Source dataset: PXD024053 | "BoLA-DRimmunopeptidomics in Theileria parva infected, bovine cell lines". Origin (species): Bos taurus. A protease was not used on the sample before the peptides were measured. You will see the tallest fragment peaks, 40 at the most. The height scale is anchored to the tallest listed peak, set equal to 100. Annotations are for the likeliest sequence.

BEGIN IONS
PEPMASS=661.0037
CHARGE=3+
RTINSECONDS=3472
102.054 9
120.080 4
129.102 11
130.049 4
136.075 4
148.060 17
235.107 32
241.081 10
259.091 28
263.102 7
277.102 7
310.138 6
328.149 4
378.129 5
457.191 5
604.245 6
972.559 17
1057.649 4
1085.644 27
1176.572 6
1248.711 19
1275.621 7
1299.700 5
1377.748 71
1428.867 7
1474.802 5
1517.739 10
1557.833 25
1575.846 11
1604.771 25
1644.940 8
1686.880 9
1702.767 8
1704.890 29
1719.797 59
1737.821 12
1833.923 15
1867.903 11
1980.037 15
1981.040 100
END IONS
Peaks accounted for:
148.060  y1 +E
277.102  y2 +E
604.245  y5 +PTE
972.559  b8
1085.644  b9 +I
1248.711  b10 +Y
1377.748  b11 +E
1474.802  b12 +P
1575.846  b13 +T
1704.890  b14 +E
1833.923  b15 +E
130.049  y1-H2O
259.091  y2-H2O
1557.833  b13-H2O
1686.880  b14-H2O
1057.649  a9
310.138  int EPT-H2O
328.149  int EPT
457.191  int EPTE
102.054  Imm-E
120.080  Imm-F
136.075  Imm-Y
Potential peptides: {"KRFEIINAIYEPTEEE": "near certain, 99%"}
Modifications: none
Elemental formula: C89H137N21O30
Calculated mass: 1979.9840 Da
Backbone bonds with an ion: 8 of 15
Observed mass: 1979.989 Da